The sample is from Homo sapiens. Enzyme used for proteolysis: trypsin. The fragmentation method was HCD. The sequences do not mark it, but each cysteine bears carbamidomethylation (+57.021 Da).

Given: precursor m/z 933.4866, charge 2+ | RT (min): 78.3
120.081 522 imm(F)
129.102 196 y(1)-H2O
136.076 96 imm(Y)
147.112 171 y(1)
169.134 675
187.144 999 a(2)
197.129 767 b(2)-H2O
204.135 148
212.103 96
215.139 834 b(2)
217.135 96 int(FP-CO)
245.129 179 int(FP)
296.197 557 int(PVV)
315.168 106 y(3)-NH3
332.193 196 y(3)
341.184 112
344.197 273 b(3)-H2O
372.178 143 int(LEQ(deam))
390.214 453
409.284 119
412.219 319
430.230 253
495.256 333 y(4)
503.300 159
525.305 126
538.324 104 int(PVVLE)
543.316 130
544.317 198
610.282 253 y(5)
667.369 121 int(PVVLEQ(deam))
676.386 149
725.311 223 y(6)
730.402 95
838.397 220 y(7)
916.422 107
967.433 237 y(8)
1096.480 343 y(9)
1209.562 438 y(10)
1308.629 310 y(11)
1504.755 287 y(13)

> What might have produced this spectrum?
1. TLFPVVLEQ(deam)LDDYNAK - near certain